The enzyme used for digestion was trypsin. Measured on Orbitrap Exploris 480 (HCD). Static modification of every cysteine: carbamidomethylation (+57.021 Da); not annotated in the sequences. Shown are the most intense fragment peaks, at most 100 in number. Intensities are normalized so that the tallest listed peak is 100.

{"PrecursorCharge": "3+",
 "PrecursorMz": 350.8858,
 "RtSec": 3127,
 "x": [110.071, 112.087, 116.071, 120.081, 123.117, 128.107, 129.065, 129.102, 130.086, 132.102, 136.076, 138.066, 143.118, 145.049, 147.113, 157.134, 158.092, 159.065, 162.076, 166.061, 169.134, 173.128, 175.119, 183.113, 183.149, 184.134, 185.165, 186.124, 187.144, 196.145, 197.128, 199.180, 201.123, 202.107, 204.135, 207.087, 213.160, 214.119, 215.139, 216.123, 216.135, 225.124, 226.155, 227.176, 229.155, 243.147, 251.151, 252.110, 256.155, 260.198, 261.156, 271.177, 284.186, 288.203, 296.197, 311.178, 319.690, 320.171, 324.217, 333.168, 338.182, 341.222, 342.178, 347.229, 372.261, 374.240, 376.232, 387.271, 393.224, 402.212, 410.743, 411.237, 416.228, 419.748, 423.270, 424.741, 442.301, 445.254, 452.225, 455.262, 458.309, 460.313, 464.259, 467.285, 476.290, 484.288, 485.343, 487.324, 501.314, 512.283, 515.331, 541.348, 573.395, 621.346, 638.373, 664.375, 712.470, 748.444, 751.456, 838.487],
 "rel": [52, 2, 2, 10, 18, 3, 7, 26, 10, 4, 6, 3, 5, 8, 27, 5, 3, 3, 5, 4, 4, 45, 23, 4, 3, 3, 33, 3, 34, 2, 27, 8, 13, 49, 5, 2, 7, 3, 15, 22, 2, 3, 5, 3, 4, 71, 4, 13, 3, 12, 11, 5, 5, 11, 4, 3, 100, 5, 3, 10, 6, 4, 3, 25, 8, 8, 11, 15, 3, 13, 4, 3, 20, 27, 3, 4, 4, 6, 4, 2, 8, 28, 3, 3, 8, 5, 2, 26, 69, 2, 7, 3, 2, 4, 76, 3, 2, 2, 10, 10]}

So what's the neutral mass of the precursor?
Taking the proton mass 1.00728 off the m/z and then multiplying by 3 gives 1049.636 Da.

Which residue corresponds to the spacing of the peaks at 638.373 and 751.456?
A residue mass of 113.084, that of leucine or isoleucine (L/I), matches the observed gap of 113.083.

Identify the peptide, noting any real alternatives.
VLSIHNVIR [99%]

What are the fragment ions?
H immonium 110.071 | R-NH3 immonium 112.087 | y1-NH3 158.092 | y1 175.119 | a2 185.165 | b2 213.160 | y2-NH3 271.177 | y2 288.203 | y5-NH3^2+ 311.178 | y5^2+ 319.690 | int SIH-H2O 320.171 | int SIH 338.182 | y6^2+ 376.232 | y3 387.271 | y7-H2O^2+ 410.743 | y7-NH3^2+ 411.237 | y7^2+ 419.748 | int SIHN 452.225 | int IHNV 464.259 | y8-H2O^2+ 467.285 | y8^2+ 476.290 | y4-NH3 484.288 | y4 501.314 | y5-NH3 621.346 | y5 638.373 | b6 664.375 | y6 751.456 | y7 838.487